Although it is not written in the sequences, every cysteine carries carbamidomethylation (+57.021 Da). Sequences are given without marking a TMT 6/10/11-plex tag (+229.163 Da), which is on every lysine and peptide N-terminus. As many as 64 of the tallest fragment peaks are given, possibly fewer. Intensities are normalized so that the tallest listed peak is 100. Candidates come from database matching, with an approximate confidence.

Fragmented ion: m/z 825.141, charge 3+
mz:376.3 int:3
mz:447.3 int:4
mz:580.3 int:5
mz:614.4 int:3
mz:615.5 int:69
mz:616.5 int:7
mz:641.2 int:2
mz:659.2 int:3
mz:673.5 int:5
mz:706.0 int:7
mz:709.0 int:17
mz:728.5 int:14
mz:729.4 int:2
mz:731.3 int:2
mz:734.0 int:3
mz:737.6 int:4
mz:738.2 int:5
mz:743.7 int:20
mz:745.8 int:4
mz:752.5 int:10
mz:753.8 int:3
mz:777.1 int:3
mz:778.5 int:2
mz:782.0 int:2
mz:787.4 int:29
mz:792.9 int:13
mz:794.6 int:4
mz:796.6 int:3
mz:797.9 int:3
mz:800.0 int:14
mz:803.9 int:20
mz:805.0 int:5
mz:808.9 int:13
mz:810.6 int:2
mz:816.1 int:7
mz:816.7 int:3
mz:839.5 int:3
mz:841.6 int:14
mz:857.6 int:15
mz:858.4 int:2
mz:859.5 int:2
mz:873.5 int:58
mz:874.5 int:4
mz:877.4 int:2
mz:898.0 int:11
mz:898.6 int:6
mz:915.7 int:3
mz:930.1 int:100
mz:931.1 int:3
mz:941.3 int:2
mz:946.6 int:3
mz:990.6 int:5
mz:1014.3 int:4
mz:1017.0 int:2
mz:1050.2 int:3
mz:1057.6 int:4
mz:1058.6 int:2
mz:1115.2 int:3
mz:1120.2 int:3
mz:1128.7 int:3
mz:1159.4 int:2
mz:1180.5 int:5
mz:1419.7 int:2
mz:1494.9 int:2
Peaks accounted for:
| m/z | ion |
|---|---|
| 376.3 | y1 +K |
| 447.3 | y2 +A |
| 615.5 | y4 +PA |
| 728.5 | y5 +L |
| 857.6 | y6 +E |
| 1057.6 | y8 +SL |
| 1128.7 | y9 +A |
| 787.4 | b3 +KAE |
| 673.5 | b7^2 |
| 709.0 | b8^2 +A |
| 752.5 | b9^2 +S |
| 808.9 | b10^2 +L |
| 873.5 | b11^2 +E |
| 930.1 | b12^2 +L |
| 1014.3 | b14^2 +PA |
| 839.5 | y6-H2O |
| 743.7 | b9-H2O^2 |
| 800.0 | b10-H2O^2 |
| 616.5 | y4 M+1 |
| 729.4 | y5 M+1 |
| 858.4 | y6 M+1 |
| 1058.6 | y8 M+1 |
What it could be:
#1 KAEPM(+15.99)QWASLELPAAK [very high]
PTMs: oxidation on M5 | Theoretical neutral mass: 2472.4019 Da | Bond coverage: 9 of 15 | Protein match: Cysteine and histidine-rich domain-containing protein 1 (CHORDC1, Q9UHD1) | Residues: 306-321 | Precursor neutral mass: 2472.401 Da

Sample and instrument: The sample analysed here came from Homo sapiens. Conditions of this sample: fraction: 18. Proteolytic enzyme: trypsin. MS instrument: Orbitrap Fusion Lumos | fragmentation: CID. Low-resolution MS/MS; allow 0.5 m/z on fragment masses.